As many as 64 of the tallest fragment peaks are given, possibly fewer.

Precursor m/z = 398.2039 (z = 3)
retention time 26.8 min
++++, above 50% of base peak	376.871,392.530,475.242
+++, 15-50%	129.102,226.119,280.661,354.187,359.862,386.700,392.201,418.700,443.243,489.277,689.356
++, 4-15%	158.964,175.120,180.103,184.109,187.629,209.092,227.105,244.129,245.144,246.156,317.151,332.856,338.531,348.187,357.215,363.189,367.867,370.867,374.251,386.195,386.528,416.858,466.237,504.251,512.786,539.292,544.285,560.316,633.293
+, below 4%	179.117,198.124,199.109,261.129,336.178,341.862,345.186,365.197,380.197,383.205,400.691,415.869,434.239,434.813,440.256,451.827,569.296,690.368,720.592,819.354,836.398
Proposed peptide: DKIM[Oxidation]EADKAR
Confidence: 0.99
Modified residues: oxidation on M4
Elemental formula: C48H85N15O18S
Theoretical neutral mass: 1191.5918 Da
Mass error: -1.6 ppm
Explained intensity: 73%
Species: Schizosaccharomyces pombe
Precursor neutral mass: 1191.590 Da
Order not fixed by the main ion series: none
Fragment annotation: 175.120: y1; 246.156: y2; 374.251: y3; 187.629: y3(2+); 489.277: y4; 245.144: y4(2+); 560.316: y5; 280.661: y5(2+); 689.356: y6; 345.186: y6(2+); 836.398: y7; 418.700: y7(2+); 475.242: y8(2+); 539.292: y9(2+); 359.862: y9(3+); 244.129: b2; 357.215: b3; 504.251: b4; 633.293: b5; 317.151: b5(2+); 819.354: b7; 179.117: y3-NH3(2+); 336.178: y6-H2O(2+); 386.700: y7-CH4SO(2+); 443.243: y8-CH4SO(2+); 466.237: y8-H2O(2+); 226.119: b2-H2O; 227.105: b2-NH3; 569.296: b5-CH4SO; 376.871: prec-CH4SO(3+); 392.201: prec-H2O(3+); 392.530: prec-NH3(3+); 261.129: IM[Oxidation] internal

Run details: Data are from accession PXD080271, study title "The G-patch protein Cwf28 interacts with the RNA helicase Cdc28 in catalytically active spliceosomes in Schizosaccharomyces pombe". Taxonomy: Schizosaccharomyces pombe. Recorded for this sample: strain: h- cwf28-TAP::KanMX4; genotype: Cwf28 C-terminally TAP-tagged; material: tandem affinity purification eluate from cells; treatment: bait: Cwf28-TAP; medium: YE + 5S, 32 °C; extract: tandem affinity purification, tryptic digest. Enzyme used for proteolysis: trypsin. Which instrument and fragmentation? LTQ Orbitrap Elite and HCD.